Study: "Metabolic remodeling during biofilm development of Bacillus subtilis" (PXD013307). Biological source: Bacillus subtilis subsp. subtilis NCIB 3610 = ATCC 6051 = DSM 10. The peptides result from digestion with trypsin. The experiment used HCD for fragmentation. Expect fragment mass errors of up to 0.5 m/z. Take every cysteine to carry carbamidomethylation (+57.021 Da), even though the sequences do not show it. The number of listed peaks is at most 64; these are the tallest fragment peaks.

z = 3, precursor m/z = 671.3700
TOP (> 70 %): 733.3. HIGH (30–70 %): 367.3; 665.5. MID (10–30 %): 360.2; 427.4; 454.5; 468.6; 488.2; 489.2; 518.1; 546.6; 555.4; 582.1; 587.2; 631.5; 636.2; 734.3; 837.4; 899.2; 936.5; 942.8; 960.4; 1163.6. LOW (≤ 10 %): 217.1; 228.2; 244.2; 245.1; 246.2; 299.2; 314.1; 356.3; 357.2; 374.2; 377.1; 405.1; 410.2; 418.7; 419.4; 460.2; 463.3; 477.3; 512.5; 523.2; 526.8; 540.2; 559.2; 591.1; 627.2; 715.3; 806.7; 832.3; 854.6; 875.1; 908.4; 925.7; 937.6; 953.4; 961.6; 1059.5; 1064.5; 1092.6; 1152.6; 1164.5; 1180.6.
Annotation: 228.2 (y2-H2O); 246.2 (y2); 356.3 (y3-H2O); 367.3 (y6++); 374.2 (y3); 460.2 (a5); 477.3 (b9++); 488.2 (b5); 489.2 (y4); 526.8 (b10++); 555.4 (b11++); 591.1 (b12++); 627.2 (b6-NH3); 631.5 (b13-H2O++); 636.2 (y5 or y12++); 665.5 (prec-H2O+++); 715.3 (y6-H2O); 733.3 (y6); 734.3 (y6 isotope); 806.7 (y15++); 832.3 (y7); 837.4 (b8-NH3); 899.2 (y17++); 942.8 (y18++); 953.4 (b9); 960.4 (y9); 1059.5 (y10); 1163.6 (b12-NH3); 1164.5 (b12-NH3 isotope); 1180.6 (b12)
Interpretation: QSGQSRPLVVGAVPFDQVK 0.99
Modifications: none
Elemental formula: C89H146N26O27
Calculated monoisotopic mass: 2011.0851 Da
Precursor mass error: +1.5 ppm
Explained intensity: 58%
Protein match: Isochorismate synthase DhbC (dhbC, P45744)
Location: 67-85
Species: Bacillus subtilis
Observed mass: 2011.088 Da
Residues the ladder does not order: G3-Q4, R6-V9, P14-F15, V18-K19